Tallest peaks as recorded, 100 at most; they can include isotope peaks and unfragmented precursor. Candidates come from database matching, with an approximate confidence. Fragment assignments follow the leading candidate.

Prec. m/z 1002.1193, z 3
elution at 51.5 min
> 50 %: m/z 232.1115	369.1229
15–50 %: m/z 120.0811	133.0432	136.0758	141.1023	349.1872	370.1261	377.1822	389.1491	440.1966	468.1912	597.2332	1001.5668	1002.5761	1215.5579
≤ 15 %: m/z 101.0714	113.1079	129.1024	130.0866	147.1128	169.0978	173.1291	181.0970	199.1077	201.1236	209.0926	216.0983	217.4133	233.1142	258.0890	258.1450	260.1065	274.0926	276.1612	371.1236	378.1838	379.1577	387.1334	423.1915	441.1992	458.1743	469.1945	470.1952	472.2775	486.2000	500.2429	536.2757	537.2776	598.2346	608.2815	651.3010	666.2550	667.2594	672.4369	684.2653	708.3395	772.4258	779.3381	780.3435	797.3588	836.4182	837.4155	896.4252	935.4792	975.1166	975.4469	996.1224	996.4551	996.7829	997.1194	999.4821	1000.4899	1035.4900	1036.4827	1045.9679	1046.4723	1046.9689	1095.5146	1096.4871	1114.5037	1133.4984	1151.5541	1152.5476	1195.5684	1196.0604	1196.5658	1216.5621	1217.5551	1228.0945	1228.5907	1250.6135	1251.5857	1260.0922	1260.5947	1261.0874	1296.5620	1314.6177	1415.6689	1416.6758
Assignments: -
Rank 1: no confident match

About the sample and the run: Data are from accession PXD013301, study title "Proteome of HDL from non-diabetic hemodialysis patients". Source organism: Homo sapiens. Experimental condition: material: HDL from plasma; clinical group: hemodialysis, non-diabetic. For digestion, trypsin was used. Spectra were acquired on Q Exactive.